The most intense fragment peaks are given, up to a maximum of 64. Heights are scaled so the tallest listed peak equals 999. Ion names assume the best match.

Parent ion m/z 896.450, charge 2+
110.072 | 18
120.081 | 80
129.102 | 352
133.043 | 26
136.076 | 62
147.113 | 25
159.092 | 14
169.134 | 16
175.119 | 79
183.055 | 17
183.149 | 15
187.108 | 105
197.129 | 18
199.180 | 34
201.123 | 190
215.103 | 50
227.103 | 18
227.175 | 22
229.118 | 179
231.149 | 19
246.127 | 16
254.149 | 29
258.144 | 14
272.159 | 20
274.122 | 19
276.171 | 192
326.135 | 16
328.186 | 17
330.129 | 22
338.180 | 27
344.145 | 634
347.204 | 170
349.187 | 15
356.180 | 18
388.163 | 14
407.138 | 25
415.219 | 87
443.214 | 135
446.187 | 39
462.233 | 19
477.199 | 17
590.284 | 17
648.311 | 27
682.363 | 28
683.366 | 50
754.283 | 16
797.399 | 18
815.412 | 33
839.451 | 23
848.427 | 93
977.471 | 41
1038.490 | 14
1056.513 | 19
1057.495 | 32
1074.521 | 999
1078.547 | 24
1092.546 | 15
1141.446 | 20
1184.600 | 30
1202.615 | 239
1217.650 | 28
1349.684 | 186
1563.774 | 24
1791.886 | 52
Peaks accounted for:
175.119	y1 +R
347.204	y3 +TA
462.233	y4 +D
648.311	y5 +W
848.427	y7 +SL
977.471	y8 +E
1074.521	y9 +P
1202.615	y10 +K
1349.684	y11 +F
1563.774	y13 +DV
229.118	b2 +DI
344.145	b3 +D
443.214	b4 +V
590.284	b5 +F
1056.513	y9-H2O
1057.495	y9-NH3
1184.600	y10-H2O
326.135	b3-H2O
201.123	a2
415.219	a4
1791.886	prec
187.108	DV-CO internal
215.103	DV internal
227.103	PE internal
276.171	FK internal
328.186	IDV internal
120.081	imm. F
159.092	imm. W
Interpretation: DIDVFKPESLWDTAR
Assignment confidence: confident
PTMs: none
Chemical formula: C81H122N20O26
Observed mass: 1790.885 Da
Order taken from the database: D1-I2, S9-L10, T13-A14

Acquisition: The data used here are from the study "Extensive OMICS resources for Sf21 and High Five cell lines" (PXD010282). Organisms in this study: Spodoptera frugiperda and Trichoplusia ni. Conditions of this sample: strain: Sf21; material: cells; extract: tryptic peptides, high pH reversed-phase prefractionated; method: MaxQuant Andromeda peak list, HCD FTMS. Enzyme: trypsin. Fragments with a clear isotope pattern were recalculated as singly charged ions.